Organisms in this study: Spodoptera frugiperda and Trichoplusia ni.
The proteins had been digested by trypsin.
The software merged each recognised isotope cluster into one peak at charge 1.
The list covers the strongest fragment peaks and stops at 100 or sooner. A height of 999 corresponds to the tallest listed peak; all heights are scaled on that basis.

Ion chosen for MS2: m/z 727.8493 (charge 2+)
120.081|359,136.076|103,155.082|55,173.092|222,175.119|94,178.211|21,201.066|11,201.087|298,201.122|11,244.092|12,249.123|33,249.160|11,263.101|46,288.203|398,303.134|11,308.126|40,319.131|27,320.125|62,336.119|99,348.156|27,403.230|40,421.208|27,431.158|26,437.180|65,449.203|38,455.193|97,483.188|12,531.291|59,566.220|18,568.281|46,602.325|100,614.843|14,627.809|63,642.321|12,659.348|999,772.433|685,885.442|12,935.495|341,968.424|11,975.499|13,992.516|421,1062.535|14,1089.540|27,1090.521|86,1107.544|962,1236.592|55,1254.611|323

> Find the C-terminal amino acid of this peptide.
R (arginine).

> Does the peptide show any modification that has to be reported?
Yes, deamidation on N4.

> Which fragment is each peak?
y(6)	659.348
y(10)	1107.544
y(7)	772.433
y(9)	992.516
y(2)	288.203
imm F	120.081
y(8)	935.495
y(11)	1254.611
b(2)	201.087
a(2)	173.092
imm Y	136.076
y(5)	602.325
int N(deam)GY	336.119
y(1)	175.119
y(10)-NH3	1090.521
y(11)²⁺	627.809
int FN(deam)G	320.125
y(4)	531.291
y(11)-H2O	1236.592
int FN(deam)	263.101
y(3)	403.230
int N(deam)GYL	449.203
b(3)	348.156
y(10)-H2O	1089.540
y(9)-NH3	975.499
y(6)-NH3	642.321
int QD	244.092
int FN(deam)GY	483.188

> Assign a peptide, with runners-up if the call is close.
AEFN(deam)GYLGAQDLR
How sure: 99%
Alternative assignments: nothing close

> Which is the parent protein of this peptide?
Nucleoporin NDC1 (LOC113496936, A0A7E5VUX6, Trichoplusia ni), residues 296 to 308.

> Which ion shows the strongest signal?
The annotation at m/z 659.348 is y(6), which stands for the last 6 residues (GAQDLR), charge 1+.

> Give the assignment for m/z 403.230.
You are looking at y(3) at m/z 403.230, which corresponds to the last 3 residues (DLR), charge 1+.

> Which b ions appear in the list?
b2 and b3.